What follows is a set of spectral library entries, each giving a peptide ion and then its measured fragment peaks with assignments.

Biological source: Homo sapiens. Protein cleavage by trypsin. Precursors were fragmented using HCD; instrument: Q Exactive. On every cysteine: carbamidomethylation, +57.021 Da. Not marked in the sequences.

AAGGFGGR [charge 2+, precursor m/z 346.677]
101.0168 4
101.0710 3 int AG-CO
107.0856 5
110.0713 4
112.0868 5 Imm-R-NH3
115.0866 83 a2
116.0707 4
120.0807 42 Imm-F
124.1120 7
129.0657 8 int AG
129.1023 6
130.0861 3
143.0813 40 b2
147.1127 4
158.0923 14 y1-NH3
170.1174 10
175.1188 31 y1
177.1016 5
186.0871 4 int AGG
188.0486 7
200.1026 4 b3
215.1140 3 y2-NH3
216.0436 12
218.6185 4 y4 2+
219.1490 8
262.1178 3 int GGF
272.1355 10 y3-NH3
283.9564 3
289.1616 26 y3
290.1437 15
300.9832 7
316.1504 3
328.9774 5
419.2031 3 y4-NH3
436.2299 12 y4
437.2141 48
493.2517 18 y5
533.2471 5 y6-NH3
550.2729 100 y6
621.3104 13 y7
Estimated confidence: almost certain, 99%

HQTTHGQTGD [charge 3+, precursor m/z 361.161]
101.0712 9 Imm-Q
110.0715 100 Imm-H
115.0868 3
116.0344 14 y1-H2O
127.0506 4
129.0659 3
129.1024 6
130.0500 4
134.0449 63 y1
138.0661 5
147.1129 5
155.0928 10
155.1180 6
156.0769 33
159.0763 4 int TG
167.0928 7
173.0558 6 y2-H2O
175.1196 4
178.0615 3
183.1128 3
189.0658 4
191.0664 11 y2
200.1396 79
228.1344 13
247.1294 7
249.0979 7 b2-NH3
251.0676 9
266.1246 12 b2
303.1434 7 b5 2+
315.1451 12
331.6546 9 b6 2+
340.1672 13
381.6865 6
395.6826 9 b7 2+
424.1956 4 int THGQ
430.1986 7
437.2020 6 b8-H2O 2+
468.2205 4 b4
504.2564 6
619.2856 6
Estimated confidence: almost certain, 99%